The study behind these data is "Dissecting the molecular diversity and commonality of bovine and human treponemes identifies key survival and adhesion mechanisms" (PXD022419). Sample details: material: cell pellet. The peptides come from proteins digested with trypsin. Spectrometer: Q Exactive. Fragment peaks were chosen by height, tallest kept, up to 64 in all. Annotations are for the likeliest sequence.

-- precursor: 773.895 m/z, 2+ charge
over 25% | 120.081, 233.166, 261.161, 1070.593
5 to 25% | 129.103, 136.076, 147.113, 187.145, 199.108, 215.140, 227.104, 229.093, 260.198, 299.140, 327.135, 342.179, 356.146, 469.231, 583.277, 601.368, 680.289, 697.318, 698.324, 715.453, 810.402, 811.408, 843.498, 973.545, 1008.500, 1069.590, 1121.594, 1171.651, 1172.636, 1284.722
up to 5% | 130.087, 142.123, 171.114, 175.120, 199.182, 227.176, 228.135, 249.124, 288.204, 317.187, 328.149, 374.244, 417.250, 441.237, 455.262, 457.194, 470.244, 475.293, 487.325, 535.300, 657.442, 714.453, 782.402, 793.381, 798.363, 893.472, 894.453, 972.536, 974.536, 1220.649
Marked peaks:
* 120.081 = immonium F
* 136.076 = immonium Y
* 175.120 = y1
* 288.204 = y2
* 299.140 = a2
* 327.135 = b2
* 417.250 = y3
* 893.472 = y7
* 1008.500 = y8
* 1121.594 = y9
* 1220.649 = y10
Candidate: YYVIDFTLDELR, high, 99%
Mods: none
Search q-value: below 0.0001
Neutral mass: 1545.775 Da
Residues the ladder does not order: F6-D9
Another precursor seems to contribute: FIITPEEINNILK, 2+, precursor 772.44. Ions: y1 147.113, y2 260.198, b2 261.161, b3 374.244, b4 475.293, y4 487.325, y5 601.368, y6 714.453, y7 843.498, y8 972.536, y9 1069.590